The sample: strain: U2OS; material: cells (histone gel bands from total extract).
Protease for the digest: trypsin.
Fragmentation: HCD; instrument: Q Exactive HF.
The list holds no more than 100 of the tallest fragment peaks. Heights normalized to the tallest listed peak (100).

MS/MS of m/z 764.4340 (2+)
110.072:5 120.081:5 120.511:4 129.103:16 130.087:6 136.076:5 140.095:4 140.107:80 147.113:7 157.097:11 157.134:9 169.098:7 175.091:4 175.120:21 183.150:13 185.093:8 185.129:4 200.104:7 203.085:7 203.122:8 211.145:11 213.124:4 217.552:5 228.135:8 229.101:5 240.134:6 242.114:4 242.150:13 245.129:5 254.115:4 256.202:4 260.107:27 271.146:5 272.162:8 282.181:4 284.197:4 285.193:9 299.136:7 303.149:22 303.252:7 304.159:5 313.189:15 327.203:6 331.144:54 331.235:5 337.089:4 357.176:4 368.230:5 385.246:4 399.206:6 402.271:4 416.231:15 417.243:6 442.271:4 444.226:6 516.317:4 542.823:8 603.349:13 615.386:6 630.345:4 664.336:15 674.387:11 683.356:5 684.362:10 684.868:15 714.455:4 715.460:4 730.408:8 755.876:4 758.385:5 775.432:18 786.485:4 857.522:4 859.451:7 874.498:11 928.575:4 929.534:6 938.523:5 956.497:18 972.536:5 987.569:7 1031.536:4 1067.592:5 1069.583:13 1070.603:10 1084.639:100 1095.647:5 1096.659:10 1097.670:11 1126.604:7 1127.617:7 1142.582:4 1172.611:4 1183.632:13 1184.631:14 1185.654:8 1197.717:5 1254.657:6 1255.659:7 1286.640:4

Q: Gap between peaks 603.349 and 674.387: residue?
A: For a gap of 71.038, the match is alanine (A), with residue mass 71.037.

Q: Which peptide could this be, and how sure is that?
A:
1) MAGAIPLVTAGSQK(prop)K | 90%

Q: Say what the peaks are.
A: 1084.639 -> y10, 331.144 -> b4, 260.107 -> b3, 303.149 -> a4, 775.432 -> y7, 129.103 -> y1-H2O, 313.189 -> internal AGAI, 416.231 -> a5, 603.349 -> y5, 242.150 -> internal GAI, 1069.583 -> b12, 874.498 -> y8, 674.387 -> y6, 542.823 -> y10(2+), 272.162 -> internal VTA, 203.085 -> b2, 200.104 -> internal AGA, 147.113 -> y1, 444.226 -> b5, 130.087 -> y1-NH3, 331.235 -> y2, 1197.717 -> y11, 282.181 -> internal AIP, 175.091 -> a2, 442.271 -> y3-NH3, 385.246 -> internal LVTA

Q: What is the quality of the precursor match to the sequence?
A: Compared with the calculated m/z (764.4318), the error amounts to +2.9 ppm.

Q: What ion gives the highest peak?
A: At m/z 1084.639: y10, corresponding to the last 10 residues (PLVTAGSQKK), charge 1+.